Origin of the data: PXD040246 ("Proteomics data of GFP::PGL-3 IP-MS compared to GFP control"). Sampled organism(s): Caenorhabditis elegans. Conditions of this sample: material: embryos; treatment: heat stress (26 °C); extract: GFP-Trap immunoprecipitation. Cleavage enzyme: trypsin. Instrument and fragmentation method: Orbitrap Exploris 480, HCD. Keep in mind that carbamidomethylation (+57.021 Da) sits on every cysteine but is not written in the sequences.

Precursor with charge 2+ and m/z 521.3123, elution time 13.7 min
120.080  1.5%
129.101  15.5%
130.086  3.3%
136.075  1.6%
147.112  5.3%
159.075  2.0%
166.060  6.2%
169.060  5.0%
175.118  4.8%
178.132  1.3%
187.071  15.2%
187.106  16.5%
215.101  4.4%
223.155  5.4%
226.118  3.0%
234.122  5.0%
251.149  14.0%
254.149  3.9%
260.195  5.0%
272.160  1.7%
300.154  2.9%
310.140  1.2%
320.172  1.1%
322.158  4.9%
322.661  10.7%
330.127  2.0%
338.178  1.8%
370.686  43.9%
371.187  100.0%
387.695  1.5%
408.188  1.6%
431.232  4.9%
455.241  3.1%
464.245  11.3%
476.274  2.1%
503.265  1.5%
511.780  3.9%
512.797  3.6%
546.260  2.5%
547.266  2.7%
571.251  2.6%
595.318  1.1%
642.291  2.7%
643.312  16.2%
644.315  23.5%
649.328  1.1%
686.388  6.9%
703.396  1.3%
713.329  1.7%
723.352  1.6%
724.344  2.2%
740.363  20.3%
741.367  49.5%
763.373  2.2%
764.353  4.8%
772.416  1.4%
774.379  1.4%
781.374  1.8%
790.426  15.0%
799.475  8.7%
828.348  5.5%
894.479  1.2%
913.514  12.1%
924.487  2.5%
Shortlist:
1) KNLGNQVIR: 90%
Modifications: none | Mass error: +0.9 ppm | Share of listed intensity explained: 8% | Backbone bonds with an ion: 4 of 8 | Taxon: Caenorhabditis elegans | Precursor neutral mass: 1040.610 Da | Stretches of unproven order: G4-I8
Fragment annotation:
120.080  1.5% ?
129.101  15.5% ?
130.086  3.3% ?
136.075  1.6% ?
147.112  5.3% ?
159.075  2.0% ?
166.060  6.2% ?
169.060  5.0% ?
175.118  4.8% y1
178.132  1.3% ?
187.071  15.2% ?
187.106  16.5% ?
215.101  4.4% ?
223.155  5.4% ?
226.118  3.0% b2-NH3
234.122  5.0% ?
251.149  14.0% ?
254.149  3.9% ?
260.195  5.0% ?
272.160  1.7% ?
300.154  2.9% ?
310.140  1.2% ?
320.172  1.1% ?
322.158  4.9% ?
322.661  10.7% ?
330.127  2.0% ?
338.178  1.8% ?
370.686  43.9% ?
371.187  100.0% ?
387.695  1.5% ?
408.188  1.6% ?
431.232  4.9% ?
455.241  3.1% ?
464.245  11.3% ?
476.274  2.1% ?
503.265  1.5% ?
511.780  3.9% ?
512.797  3.6% precursor-NH3^2
546.260  2.5% ?
547.266  2.7% ?
571.251  2.6% ?
595.318  1.1% ?
642.291  2.7% ?
643.312  16.2% ?
644.315  23.5% ?
649.328  1.1% ?
686.388  6.9% y6
703.396  1.3% ?
713.329  1.7% ?
723.352  1.6% ?
724.344  2.2% ?
740.363  20.3% ?
741.367  49.5% ?
763.373  2.2% ?
764.353  4.8% ?
772.416  1.4% ?
774.379  1.4% ?
781.374  1.8% ?
790.426  15.0% ?
799.475  8.7% y7
828.348  5.5% ?
894.479  1.2% ?
913.514  12.1% y8
924.487  2.5% ?